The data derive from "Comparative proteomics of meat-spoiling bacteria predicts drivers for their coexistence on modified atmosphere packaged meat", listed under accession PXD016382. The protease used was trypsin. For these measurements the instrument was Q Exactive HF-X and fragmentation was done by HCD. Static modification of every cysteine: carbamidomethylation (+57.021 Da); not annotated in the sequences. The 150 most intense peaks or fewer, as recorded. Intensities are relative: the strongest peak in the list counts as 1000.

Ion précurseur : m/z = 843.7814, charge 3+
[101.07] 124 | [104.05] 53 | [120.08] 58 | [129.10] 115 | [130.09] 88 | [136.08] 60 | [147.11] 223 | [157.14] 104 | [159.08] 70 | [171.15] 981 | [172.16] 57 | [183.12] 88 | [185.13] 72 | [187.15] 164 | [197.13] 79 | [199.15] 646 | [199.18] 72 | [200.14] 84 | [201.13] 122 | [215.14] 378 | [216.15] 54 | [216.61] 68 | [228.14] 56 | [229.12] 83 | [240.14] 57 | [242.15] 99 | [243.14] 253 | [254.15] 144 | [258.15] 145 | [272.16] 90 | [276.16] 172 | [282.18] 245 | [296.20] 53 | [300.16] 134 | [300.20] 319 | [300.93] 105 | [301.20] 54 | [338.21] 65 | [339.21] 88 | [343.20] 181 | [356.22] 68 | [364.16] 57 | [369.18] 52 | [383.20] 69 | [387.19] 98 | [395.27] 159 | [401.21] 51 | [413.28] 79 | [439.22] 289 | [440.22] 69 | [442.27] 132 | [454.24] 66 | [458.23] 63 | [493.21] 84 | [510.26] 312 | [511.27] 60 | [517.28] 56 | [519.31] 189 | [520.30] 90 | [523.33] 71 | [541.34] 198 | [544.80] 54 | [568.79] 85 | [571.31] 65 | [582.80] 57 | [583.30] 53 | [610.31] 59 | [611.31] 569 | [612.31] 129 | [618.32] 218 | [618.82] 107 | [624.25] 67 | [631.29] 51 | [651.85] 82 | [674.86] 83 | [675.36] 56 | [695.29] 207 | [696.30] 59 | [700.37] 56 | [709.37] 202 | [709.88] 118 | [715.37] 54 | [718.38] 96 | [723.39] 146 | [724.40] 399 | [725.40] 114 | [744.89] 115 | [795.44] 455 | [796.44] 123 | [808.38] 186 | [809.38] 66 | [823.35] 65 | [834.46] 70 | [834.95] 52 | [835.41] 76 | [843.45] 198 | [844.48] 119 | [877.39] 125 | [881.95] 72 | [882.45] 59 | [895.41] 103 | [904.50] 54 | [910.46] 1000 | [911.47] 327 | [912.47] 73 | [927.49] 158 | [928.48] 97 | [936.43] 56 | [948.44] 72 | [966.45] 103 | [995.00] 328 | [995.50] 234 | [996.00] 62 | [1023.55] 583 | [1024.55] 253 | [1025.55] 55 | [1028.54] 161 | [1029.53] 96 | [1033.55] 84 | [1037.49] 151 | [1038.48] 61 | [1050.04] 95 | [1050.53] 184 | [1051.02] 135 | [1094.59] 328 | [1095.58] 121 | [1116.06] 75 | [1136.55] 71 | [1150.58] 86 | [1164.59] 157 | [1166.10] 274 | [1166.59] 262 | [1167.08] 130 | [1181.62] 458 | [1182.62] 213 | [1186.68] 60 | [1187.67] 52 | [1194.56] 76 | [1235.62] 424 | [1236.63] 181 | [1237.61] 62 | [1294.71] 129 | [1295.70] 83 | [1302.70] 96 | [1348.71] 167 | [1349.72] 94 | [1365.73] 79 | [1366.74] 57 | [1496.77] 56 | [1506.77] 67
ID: VVTLQPEHEMALSALDAITAYEK (confidence 99%)
Monoisotopic mass: 2528.2832 Da; Share of listed intensity explained: 73%; Backbone bonds with an ion: 20 of 22; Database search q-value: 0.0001; Observed mass: 2528.322 Da
Ion assignments: 101.07 imm(Q), 104.05 imm(M), 129.10 y1-H2O, 130.09 y1-NH3, 136.08 imm(Y), 147.11 y1, 157.14 int AL-CO, 159.08 int SA, 171.15 a2, 172.16 a2 iso1, 183.12 int VT-H2O, 185.13 int AL, 187.15 int TL-CO, 197.13 int TL-H2O, 199.15 b2, 201.13 int VT, 215.14 int TL, 216.15 int TL iso1, 229.12 int LD, 242.15 int LQ, 254.15 int ALS-H2O, 258.15 y2-H2O, 272.16 int ALS, 276.16 y2, 282.18 b3-H2O, 300.16 int ALD, 300.20 b3, 301.20 b3 iso1, 339.21 int LQP, 343.20 int TLQ, 387.19 int SALD, 395.27 b4-H2O, 401.21 int DAIT, 413.28 b4, 439.22 y3, 440.22 y3 iso1, 442.27 int VTLQ, 493.21 int PEHE, 510.26 y4, 511.27 y4 iso1, 517.28 b9^2+, 523.33 b5-H2O, 541.34 b5, 582.80 b10^2+, 583.30 b10^2+ iso1, 611.31 y5, 612.31 y5 iso1, 618.32 b11^2+, 618.82 b11^2+ iso1, 624.25 int PEHEM, 674.86 y13-NH3^2+, 695.29 int PEHEMA, 696.30 int PEHEMA iso1, 709.37 b13-H2O^2+, 709.88 b13-H2O^2+ iso1, 724.40 y6, 725.40 y6 iso1, 744.89 b14-H2O^2+, 795.44 y7, 796.44 y7 iso1, 881.95 y16^2+, 882.45 y16^2+ iso1, 904.50 b8, 910.46 y8, 911.47 y8 iso1, 912.47 y8 iso2, 995.00 y18^2+, 995.50 y18^2+ iso1, 996.00 y18^2+ iso2, 1023.55 y9, 1024.55 y9 iso1, 1025.55 y9 iso2, 1033.55 b9, 1094.59 y10, 1164.59 b10, 1166.10 y21^2+, 1166.59 y21^2+ iso1, 1167.08 y21^2+ iso2, 1181.62 y11, 1182.62 y11 iso1, 1235.62 b11, 1236.63 b11 iso1, 1294.71 y12, 1348.71 b12, 1349.72 b12 iso1